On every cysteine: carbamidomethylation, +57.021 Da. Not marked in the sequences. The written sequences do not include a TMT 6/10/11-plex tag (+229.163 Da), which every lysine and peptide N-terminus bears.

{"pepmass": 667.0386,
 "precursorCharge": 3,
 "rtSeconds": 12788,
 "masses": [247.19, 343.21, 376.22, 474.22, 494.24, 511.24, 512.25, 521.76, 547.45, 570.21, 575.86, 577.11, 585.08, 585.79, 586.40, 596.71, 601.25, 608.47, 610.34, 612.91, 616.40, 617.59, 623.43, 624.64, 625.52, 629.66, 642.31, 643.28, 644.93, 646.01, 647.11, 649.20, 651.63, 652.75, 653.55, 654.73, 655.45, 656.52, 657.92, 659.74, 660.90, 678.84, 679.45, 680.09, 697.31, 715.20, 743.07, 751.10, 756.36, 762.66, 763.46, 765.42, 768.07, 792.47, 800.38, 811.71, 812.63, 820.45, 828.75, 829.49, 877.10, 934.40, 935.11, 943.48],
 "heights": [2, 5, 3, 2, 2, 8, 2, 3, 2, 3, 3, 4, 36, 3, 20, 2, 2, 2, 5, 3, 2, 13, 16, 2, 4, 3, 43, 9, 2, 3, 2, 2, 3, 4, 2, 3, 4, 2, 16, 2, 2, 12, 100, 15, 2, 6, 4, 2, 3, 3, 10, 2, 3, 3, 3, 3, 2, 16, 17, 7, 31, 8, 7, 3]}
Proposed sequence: LPMNKEWPANLDL
Match confidence: high
Competing matches: -
PTMs: only the fixed ones | Elemental formula: C86[13C]8H149N19[15N]2O24S | Calculated mass: 1998.1014 Da | Mass error: -3.7 ppm | Matched intensity: 52% | Bonds covered: 8 of 12 | Taxon: Rattus norvegicus | Residues whose order the peaks leave open: P2-N4, K5-E6, P8-A9
Fragment ions:
679.45	b7 2+
642.31	y6
877.10	b11 2+
586.40	b6 2+
657.92	y9 2+
820.45	b10 2+
763.46	b9 2+
643.28	y6 isotope
934.40	b12 2+
343.21	b1
247.19	y2
474.22	y4

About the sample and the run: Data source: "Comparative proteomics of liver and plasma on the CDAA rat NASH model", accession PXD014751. The sample was sourced from Rattus norvegicus. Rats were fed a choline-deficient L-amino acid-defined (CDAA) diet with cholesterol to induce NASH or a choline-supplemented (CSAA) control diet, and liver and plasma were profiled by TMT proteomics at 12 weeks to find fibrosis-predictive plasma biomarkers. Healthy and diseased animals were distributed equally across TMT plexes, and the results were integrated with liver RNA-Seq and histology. The protease here was trypsin. MS/MS on Orbitrap Fusion Lumos, fragmentation by CID. MS2 resolution: low (0.5 m/z tolerance).